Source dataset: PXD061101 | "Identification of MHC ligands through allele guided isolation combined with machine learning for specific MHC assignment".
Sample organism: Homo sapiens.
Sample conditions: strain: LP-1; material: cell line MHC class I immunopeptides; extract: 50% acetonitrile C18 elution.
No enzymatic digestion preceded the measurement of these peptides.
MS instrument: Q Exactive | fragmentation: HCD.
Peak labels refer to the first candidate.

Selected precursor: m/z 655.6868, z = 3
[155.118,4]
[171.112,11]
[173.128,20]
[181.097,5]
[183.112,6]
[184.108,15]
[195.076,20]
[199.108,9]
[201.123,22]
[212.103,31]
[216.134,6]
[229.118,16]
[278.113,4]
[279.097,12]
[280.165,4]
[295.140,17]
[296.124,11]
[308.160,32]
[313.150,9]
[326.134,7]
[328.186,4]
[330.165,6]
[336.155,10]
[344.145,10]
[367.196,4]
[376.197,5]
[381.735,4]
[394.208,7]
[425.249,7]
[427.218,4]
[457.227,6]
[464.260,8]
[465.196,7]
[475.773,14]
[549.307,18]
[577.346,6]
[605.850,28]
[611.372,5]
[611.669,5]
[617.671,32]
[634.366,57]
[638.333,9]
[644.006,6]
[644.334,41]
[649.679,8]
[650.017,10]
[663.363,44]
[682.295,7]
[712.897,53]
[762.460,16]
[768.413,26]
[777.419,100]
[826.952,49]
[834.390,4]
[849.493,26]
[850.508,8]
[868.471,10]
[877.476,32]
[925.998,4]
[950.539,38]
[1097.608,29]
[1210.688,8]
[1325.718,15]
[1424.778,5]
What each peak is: y4+ at 464.260, y5+ +L at 577.346, y6+ +G at 634.366, y7+ +K at 762.460, y7++ at 381.735, y8+ +S at 849.493, y8++ at 425.249, y9+ +T at 950.539, y9++ at 475.773, y10+ +F at 1097.608, y10++ at 549.307, y11+ +L at 1210.688, y11++ at 605.850, y12+ +D at 1325.718, y12++ at 663.363, y13+ +V at 1424.778, y13++ at 712.897, y14++ +E at 777.419, y15++ +V at 826.952, y16++ +T at 877.476, y17++ +P at 925.998, y17+++ at 617.671, b2+ +NP at 212.103, b3+ +T at 313.150, y14-H2O++ at 768.413, y16-H2O++ at 868.471, b2-NH3+ at 195.076, b3-H2O+ at 295.140, b3-NH3+ at 296.124, b4-H2O+ at 394.208, a2+ at 184.108, parent-H2O+++ at 649.679, int. GL at 171.112, int. TV-CO at 173.128, int. PT-H2O at 181.097, int. TV-H2O at 183.112, int. PT at 199.108, int. TV at 201.123, int. SK at 216.134, int. VE at 229.118, int. EVD-H2O at 326.134, int. VEV at 328.186, int. TVE at 330.165, int. FTS at 336.155, int. EVD at 344.145, int. PTVE at 427.218, int. EVDL at 457.227, parent-H2O+++ isotope at 650.017
Assignment: NPTVEVDLFTSKGLFRAA
Confidence: 99%
PTMs: none | Elemental formula: C89H141N23O27 | Monoisotopic mass: 1964.0367 Da | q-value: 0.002 | From protein: Alpha-enolase (ENO1, P06733) | Location: 17-34 | Neutral mass: 1964.039 Da